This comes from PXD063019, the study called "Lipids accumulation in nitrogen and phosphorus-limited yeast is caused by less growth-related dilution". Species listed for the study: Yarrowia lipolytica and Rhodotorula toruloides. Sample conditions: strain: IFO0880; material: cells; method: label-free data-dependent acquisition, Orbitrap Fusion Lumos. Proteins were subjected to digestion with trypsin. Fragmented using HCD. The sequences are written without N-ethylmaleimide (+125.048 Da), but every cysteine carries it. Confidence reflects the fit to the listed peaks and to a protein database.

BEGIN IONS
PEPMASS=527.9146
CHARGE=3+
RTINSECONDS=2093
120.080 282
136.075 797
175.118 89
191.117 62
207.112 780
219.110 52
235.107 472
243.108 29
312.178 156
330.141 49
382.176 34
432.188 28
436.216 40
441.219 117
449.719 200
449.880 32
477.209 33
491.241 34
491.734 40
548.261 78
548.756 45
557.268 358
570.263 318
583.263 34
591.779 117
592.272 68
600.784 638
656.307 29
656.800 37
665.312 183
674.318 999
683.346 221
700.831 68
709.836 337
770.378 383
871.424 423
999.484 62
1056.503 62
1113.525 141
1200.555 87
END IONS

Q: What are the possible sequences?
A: YAFSGGQTSIEEHR
Confidence: 99%

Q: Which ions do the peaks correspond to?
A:
674.318  y12++
136.075  immonium Y
207.112  a2
600.784  y11++
235.107  b2
871.424  y7
770.378  y6
557.268  y10++
709.836  y13++
570.263  y4
120.080  immonium F
683.346  y5
665.312  y12-H2O++
312.178  y2
1113.525  y10
591.779  y11-H2O++
441.219  y3
175.118  y1
1200.555  y11
548.261  y10-H2O++
592.272  y11-NH3++
700.831  y13-H2O++
999.484  y8
191.117  internal-AF-CO
1056.503  y9
219.110  internal-AF
330.141  internal-SGGQ
548.756  y10-NH3++
436.216  y7++
491.734  y8-NH3++
491.241  y8-H2O++
382.176  b3
449.880  y12+++
243.108  internal-GGQ